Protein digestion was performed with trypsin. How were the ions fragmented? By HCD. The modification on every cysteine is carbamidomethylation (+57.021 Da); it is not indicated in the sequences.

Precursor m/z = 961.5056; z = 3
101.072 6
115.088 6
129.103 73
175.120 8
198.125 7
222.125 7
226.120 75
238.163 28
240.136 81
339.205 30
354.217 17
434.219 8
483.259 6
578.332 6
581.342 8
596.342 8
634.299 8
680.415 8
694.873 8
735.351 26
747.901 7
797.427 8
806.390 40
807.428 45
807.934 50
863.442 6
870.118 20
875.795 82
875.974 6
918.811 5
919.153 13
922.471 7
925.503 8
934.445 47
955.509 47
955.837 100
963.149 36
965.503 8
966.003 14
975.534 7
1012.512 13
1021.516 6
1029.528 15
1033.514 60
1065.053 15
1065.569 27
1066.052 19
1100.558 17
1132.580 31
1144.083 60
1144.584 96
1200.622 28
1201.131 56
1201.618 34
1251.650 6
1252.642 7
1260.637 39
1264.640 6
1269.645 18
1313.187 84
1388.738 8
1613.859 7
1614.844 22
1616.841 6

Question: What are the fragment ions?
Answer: {"175.120": "y1+", "434.219": "y3+", "634.299": "y5+", "735.351": "y6+", "806.390": "y7+", "934.445": "y8+", "1033.514": "y9+", "1132.580": "y10+", "1260.637": "y11+", "1388.738": "y12+", "694.873": "y12++", "1613.859": "y14+", "807.428": "y14++", "965.503": "y17++", "1029.528": "y18++", "1065.053": "y19++", "1100.558": "y20++", "1144.083": "y21++", "1200.622": "y22++", "1264.640": "y23++", "1313.187": "y24++", "875.795": "y24+++", "483.259": "b4+", "596.342": "b5+", "1269.645": "b12+", "875.974": "b16++", "925.503": "b17++", "240.136": "b2-H2O+", "578.332": "b5-H2O+", "1251.650": "b12-H2O+", "1065.569": "b20-H2O++", "1066.052": "b20-NH3++", "955.509": "prec-H2O+++", "955.837": "prec-NH3+++", "198.125": "internal PQ-CO", "226.120": "internal PQ", "339.205": "internal PQI", "354.217": "internal KPQ", "581.342": "internal PQKQV", "680.415": "internal PQKQVV", "101.072": "imm Q", "807.934": "y14++ isotope", "966.003": "y17++ isotope", "1144.584": "y21++ isotope", "1201.131": "y22++ isotope", "1252.642": "b12-H2O+ isotope"}

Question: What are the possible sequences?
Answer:
#1 EKPQISAAQSTQPQKQVVQATAEQMR (0.99)